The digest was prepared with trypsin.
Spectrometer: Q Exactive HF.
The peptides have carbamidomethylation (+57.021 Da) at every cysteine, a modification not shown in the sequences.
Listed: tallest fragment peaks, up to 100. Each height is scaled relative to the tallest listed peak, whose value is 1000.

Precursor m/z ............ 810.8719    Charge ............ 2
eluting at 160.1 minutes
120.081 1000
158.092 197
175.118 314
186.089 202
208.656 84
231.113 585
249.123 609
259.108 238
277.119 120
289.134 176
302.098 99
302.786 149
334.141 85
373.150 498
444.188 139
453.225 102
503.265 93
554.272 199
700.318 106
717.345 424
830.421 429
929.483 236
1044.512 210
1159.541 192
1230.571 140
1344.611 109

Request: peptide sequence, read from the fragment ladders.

The precursor, m/z 810.8719 with charge state 2+, has neutral mass 1619.729 Da.

Start at 19.018 (water plus a proton) and follow the y series from the C-terminus:
y1 175.118: +156.100 = R
y3 453.225: +278.107 = a gap, perhaps D + Y, or F + M
y4 554.272: +101.047 = T
y5 717.345: +163.073 = Y
y6 830.421: +113.076 = L/I
y7 929.483: +99.062 = V
y8 1044.512: +115.029 = D
y9 1159.541: +115.029 = D
y10 1230.571: +71.030 = A
y11 1344.611: +114.040 = N
Interval from the last y ion to the full peptide (MH+): 276.13 = a gap, perhaps E + F

The steps fix <gap 276.13>NADDVLYT<gap 278.107>R, where a mass stands for residues that they leave open. I and L are not distinguished.

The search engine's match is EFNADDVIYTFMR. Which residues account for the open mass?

- EF: calculated 276.111, observed 276.13
- FM: calculated 278.109, observed 278.107
Peptide mass: 1619.729 Da (calculated).

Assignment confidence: 0.99
What each peak is: y1 175.118, y3 453.225, y4 554.272, y5 717.345, y6 830.421, y7 929.483, y8 1044.512, y9 1159.541, y10 1230.571, y11 1344.611, b2 277.119, y1-NH3 158.092, y2-NH3 289.134, y5-NH3 700.318, b2-H2O 259.108, b3-H2O 373.150, b4-H2O 444.188, a2 249.123, int ADD 302.098, imm(F) 120.081